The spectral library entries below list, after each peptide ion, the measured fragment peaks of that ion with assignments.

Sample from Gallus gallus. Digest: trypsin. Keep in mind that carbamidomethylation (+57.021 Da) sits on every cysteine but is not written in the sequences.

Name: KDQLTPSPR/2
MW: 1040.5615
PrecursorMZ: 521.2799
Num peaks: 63
185.100 41
204.975 87
224.139 53
237.948 26
255.137 27 y2-NH3
272.164 45 y2
293.086 63
293.162 35
309.954 37
312.871 47
318.910 44
325.220 40
327.549 46
333.945 32
335.569 44
337.934 32
338.122 30
343.318 33
343.566 16
345.439 31
350.158 17
358.664 26
360.866 52
362.447 28
364.083 31
373.419 41
382.419 34
389.748 26
391.081 100
394.198 32
402.906 51
403.118 42
404.375 22
404.857 22
404.921 79
411.527 38
420.477 28
426.101 26
426.179 16
427.914 48
429.129 26
439.213 32 y4-NH3
440.270 29
441.578 28
441.686 31
454.315 22
456.243 89 y4
474.184 31
476.667 34
476.998 35
481.642 34
496.032 22
557.299 96 y5
560.108 23
609.223 28
609.799 22
615.134 38
670.328 18
670.375 22 y6
734.259 25
798.434 82 y7
913.425 42
913.453 88 y8
Assignment confidence: 0.99